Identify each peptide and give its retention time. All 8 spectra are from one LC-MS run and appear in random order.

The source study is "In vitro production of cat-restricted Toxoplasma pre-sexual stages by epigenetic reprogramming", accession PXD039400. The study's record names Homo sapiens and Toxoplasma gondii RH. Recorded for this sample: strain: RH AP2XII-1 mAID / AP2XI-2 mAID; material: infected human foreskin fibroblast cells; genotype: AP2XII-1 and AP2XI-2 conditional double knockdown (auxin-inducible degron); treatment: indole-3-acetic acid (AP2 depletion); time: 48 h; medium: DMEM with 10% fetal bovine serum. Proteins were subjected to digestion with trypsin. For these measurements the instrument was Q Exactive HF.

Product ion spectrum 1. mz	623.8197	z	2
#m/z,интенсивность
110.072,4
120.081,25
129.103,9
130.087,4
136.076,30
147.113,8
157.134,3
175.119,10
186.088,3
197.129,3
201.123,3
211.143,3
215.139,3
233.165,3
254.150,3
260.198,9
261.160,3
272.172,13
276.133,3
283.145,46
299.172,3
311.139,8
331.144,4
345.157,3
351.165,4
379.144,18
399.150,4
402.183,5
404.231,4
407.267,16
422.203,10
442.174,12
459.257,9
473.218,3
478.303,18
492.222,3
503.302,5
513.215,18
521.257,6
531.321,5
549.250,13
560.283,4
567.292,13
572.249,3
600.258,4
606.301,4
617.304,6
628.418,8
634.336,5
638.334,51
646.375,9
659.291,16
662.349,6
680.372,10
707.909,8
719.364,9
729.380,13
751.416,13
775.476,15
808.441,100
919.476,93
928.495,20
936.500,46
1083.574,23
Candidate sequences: {"YFQGIC(+57.02)AFLK": "99%"}
Assigned peaks: 120.081: imm. F, 129.103: y1-H2O, 130.087: y1-NH3, 136.076: imm. Y, 147.113: y1, 186.088: internal-QG, 233.165: internal-FL-CO, 260.198: y2, 261.160: internal-FL, 276.133: internal-FQ, 283.145: a2, 299.172: internal-QGI, 311.139: b2, 331.144: internal-GIC(+57.02), 345.157: internal-IC(+57.02)A, 379.144: internal-C(+57.02)AF, 402.183: internal-GIC(+57.02)A, 407.267: y3, 478.303: y4, 638.334: y5, 751.416: y6, 808.441: y7, 919.476: y8-NH3, 936.500: y8, 1083.574: y9
Retention time: 201.8 min

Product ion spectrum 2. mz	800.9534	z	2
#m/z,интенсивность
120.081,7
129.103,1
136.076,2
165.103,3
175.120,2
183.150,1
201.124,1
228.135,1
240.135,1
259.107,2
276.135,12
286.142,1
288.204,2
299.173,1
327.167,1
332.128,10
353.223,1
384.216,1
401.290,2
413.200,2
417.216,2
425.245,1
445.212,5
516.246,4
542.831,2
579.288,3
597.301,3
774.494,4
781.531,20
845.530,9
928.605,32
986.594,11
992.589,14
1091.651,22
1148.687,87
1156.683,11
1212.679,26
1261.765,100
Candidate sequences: {"FQLGYFAM(+15.99)ILLLR": "99%"}
Assigned peaks: 120.081: imm. F, 136.076: imm. Y, 175.120: y1, 259.107: b2-NH3, 276.135: b2, 288.204: y2, 299.173: internal-QLG, 401.290: y3, 774.494: y6, 781.531: y7-CH4SO, 845.530: y7, 928.605: y8-CH4SO, 1148.687: y10-CH4SO, 1212.679: y10, 1261.765: y11-CH4SO
Retention time: 366.5 min

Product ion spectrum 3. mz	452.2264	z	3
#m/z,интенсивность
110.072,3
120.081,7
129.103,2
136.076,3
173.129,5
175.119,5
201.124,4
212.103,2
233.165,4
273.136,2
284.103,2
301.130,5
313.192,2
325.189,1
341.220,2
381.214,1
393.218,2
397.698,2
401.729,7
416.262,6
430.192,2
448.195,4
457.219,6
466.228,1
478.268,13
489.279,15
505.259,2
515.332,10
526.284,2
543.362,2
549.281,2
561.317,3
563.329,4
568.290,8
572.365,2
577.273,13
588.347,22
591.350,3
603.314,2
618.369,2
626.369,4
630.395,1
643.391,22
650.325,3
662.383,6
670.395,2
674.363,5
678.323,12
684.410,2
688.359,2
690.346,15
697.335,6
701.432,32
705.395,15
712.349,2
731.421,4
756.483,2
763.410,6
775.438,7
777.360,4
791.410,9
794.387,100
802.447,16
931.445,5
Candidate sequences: {"LFYHPEMVYR": "99%"}
Assigned peaks: 110.072: imm. H, 120.081: imm. F, 136.076: imm. Y, 175.119: y1, 233.165: a2, 397.698: y6++, 457.219: y7-H2O++, 466.228: y7++, 568.290: y4, 697.335: y5, 777.360: y6-NH3, 794.387: y6, 931.445: y7
Retention time: 87.1 min

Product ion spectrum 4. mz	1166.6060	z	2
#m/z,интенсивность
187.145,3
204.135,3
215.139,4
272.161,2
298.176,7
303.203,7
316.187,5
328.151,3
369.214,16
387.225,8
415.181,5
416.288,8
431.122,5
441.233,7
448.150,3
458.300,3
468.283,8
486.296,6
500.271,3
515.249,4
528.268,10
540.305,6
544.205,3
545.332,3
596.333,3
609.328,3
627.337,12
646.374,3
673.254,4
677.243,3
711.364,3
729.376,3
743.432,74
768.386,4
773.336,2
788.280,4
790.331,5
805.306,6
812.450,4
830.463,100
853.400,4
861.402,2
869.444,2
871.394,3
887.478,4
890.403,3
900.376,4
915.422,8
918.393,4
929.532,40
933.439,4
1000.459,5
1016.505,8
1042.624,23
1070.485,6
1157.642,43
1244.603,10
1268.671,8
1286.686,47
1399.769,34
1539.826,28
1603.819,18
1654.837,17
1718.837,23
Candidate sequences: {"TLTAVQDGM(+15.99)LEDIVSPTEIVGK": "99%"}
Assigned peaks: 187.145: a2, 204.135: y2, 215.139: b2, 272.161: internal-TAV, 298.176: b3-H2O, 303.203: y3, 316.187: b3, 328.151: internal-PTE, 369.214: b4-H2O, 387.225: b4, 415.181: internal-SPTE, 416.288: y4, 441.233: internal-PTEI, 448.150: internal-QDGM(+15.99), 458.300: a5, 468.283: b5-H2O, 486.296: b5, 540.305: internal-PTEIV, 545.332: y5, 646.374: y6, 711.364: b7-H2O, 729.376: b7, 743.432: y7, 768.386: b8-H2O, 812.450: y8-H2O, 830.463: y8, 869.444: b9-CH4SO, 915.422: b9-H2O, 929.532: y9, 933.439: b9, 1042.624: y10, 1157.642: y11, 1268.671: y12-H2O, 1286.686: y12, 1399.769: y13, 1539.826: y15-CH4SO, 1603.819: y15
Retention time: 203.6 min

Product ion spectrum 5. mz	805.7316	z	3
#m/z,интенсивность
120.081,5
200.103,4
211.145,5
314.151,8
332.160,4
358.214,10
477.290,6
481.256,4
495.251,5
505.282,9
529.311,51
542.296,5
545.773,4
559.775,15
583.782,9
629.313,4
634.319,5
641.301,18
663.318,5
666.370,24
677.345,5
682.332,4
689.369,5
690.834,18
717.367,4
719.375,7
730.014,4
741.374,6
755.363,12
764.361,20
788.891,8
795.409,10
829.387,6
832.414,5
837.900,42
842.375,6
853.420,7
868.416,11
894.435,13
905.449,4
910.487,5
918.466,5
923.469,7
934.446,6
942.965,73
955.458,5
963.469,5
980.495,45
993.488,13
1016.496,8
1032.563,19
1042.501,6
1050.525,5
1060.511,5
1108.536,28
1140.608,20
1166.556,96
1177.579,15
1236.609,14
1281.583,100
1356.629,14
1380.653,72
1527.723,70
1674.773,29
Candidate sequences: {"AQPSFPLFFVDGEGQEHPSLGR": "99%"}
Assigned peaks: 120.081: imm. F, 200.103: b2, 211.145: internal-PL, 314.151: internal-PSF-H2O, 332.160: internal-PSF, 358.214: internal-FPL, 505.282: internal-FPLF, 529.311: y5, 542.296: internal-PSFPL, 583.782: y11++, 641.301: y12++, 666.370: y6, 689.369: internal-PSFPLF, 690.834: y13++, 719.375: internal-PLFFVD, 755.363: y14-H2O++, 764.361: y14++, 795.409: y7, 829.387: y15-NH3++, 837.900: y15++, 894.435: y16++, 905.449: y8-H2O, 923.469: y8, 934.446: y17-NH3++, 942.965: y17++, 963.469: y9-NH3, 980.495: y9, 1016.496: y18++, 1108.536: y20++, 1166.556: y11, 1281.583: y12, 1380.653: y13, 1527.723: y14, 1674.773: y15
Retention time: 234.0 min

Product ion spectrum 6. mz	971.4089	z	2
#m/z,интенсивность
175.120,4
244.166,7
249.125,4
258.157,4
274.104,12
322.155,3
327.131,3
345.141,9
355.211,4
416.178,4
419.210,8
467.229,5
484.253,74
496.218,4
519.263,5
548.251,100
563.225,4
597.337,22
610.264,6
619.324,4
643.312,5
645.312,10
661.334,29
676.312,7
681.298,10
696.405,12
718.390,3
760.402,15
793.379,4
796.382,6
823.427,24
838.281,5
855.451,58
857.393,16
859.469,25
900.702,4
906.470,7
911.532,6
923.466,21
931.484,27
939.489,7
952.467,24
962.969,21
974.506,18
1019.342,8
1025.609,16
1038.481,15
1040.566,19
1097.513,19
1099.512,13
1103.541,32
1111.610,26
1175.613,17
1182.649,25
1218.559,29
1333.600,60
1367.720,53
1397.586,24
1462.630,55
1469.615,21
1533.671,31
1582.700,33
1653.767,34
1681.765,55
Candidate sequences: {"SDAAAEDDEDYVIPEM(+15.99)R": "99%"}
Assigned peaks: 175.120: y1, 258.157: y2-CH4SO, 274.104: b3, 322.155: y2, 327.131: b4-H2O, 345.141: b4, 416.178: b5, 484.253: y4-CH4SO, 548.251: y4, 597.337: y5-CH4SO, 661.334: y5, 696.405: y6-CH4SO, 760.402: y6, 859.469: y7-CH4SO, 923.466: y7, 1019.342: b10, 1103.541: y9-CH4SO, 1218.559: y10-CH4SO, 1333.600: y11-CH4SO, 1397.586: y11, 1462.630: y12-CH4SO, 1533.671: y13-CH4SO
Retention time: 64.0 min

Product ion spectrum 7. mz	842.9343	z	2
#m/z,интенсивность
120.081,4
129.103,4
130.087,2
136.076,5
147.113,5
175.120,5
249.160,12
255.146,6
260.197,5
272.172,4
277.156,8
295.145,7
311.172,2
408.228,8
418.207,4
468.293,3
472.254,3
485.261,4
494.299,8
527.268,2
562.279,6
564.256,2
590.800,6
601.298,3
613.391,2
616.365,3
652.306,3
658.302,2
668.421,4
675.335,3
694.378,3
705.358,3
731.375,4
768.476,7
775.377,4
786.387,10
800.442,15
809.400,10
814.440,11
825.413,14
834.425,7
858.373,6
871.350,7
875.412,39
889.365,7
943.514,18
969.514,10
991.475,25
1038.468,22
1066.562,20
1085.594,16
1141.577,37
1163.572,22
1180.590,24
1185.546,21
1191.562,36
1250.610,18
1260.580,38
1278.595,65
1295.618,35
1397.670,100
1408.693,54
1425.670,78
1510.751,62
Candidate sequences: {"IYIDTNRDAESFLK": "98%"}
Assigned peaks: 120.081: imm. F, 129.103: y1-H2O, 130.087: y1-NH3, 136.076: imm. Y, 147.113: y1, 249.160: a2, 260.197: y2, 277.156: b2, 494.299: y4, 590.800: y10++, 694.378: y6, 786.387: y13++, 809.400: y7, 834.425: precursor-NH3++, 991.475: b8, 1163.572: y10-NH3, 1180.590: y10, 1191.562: b10, 1260.580: b11-H2O, 1278.595: b11, 1295.618: y11, 1397.670: a12, 1408.693: y12, 1425.670: b12
Retention time: 111.4 min

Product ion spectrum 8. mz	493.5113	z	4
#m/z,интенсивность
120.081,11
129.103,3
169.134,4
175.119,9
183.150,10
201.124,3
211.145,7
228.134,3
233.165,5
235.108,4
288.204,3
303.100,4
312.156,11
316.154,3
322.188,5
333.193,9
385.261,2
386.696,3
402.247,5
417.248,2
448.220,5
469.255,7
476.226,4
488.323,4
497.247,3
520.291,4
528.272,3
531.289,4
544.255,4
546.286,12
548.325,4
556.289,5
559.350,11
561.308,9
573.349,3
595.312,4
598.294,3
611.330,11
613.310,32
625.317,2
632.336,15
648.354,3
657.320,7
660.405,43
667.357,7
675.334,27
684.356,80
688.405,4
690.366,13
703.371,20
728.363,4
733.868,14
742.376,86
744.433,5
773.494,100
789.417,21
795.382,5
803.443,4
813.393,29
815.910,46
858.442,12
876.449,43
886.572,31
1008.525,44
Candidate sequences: {"GGLLFDFGRPHAATELNR": "99%"}
Assigned peaks: 120.081: imm. F, 175.119: y1, 228.134: b3, 402.247: y3, 476.226: internal-DFGR, 531.289: y4, 611.330: y11++, 632.336: y5, 703.371: y6, 733.868: y13-NH3++, 742.376: y13++, 815.910: y14++, 1008.525: y9
Retention time: 148.9 min